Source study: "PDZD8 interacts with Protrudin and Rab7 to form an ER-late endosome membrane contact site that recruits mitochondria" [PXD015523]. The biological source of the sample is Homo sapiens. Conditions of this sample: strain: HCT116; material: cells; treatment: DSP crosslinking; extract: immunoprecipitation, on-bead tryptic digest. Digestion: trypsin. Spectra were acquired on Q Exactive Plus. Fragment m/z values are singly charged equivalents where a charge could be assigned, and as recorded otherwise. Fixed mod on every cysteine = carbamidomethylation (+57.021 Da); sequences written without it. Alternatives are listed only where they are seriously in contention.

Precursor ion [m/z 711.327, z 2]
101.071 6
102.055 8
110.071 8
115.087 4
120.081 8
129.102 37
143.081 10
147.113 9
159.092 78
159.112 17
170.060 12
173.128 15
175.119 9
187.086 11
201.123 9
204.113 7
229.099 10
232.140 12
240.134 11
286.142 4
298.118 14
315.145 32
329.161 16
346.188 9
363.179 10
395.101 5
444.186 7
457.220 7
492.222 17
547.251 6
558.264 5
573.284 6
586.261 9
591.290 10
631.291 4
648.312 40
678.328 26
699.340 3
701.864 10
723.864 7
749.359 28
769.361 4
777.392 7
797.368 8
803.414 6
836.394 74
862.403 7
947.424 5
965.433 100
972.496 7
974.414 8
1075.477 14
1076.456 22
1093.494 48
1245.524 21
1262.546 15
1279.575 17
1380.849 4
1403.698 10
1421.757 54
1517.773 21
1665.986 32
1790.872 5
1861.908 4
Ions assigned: 175.119 = y1+ | 232.140 = y2+ | 363.179 = y3+ | 492.222 = y4+ | 591.290 = y5+ | 648.312 = y6+ | 749.359 = y7+ | 836.394 = y8+ | 965.433 = y9+ | 1093.494 = y10+ | 547.251 = y10++ | 1279.575 = y11+ | 143.081 = b2+ | 329.161 = b3+ | 457.220 = b4+ | 586.261 = b5+ | 573.284 = y5-H2O+ | 631.291 = y6-NH3+ | 947.424 = y9-H2O+ | 1075.477 = y10-H2O+ | 1076.456 = y10-NH3+ | 1262.546 = y11-NH3+ | 115.087 = a2+ | 558.264 = a5+ | 315.145 = internal WQ | 444.186 = internal WQE | 101.071 = imm(Q) | 102.055 = imm(E) | 159.092 = imm(W)
Candidate: AAWQESTGVEMGR - 99%
PTMs: none | Formula: C59H92N18O21S | Calculated monoisotopic mass: 1420.6405 Da | Bonds covered: 11 of 12 | Organism: Homo sapiens | Precursor neutral mass: 1420.639 Da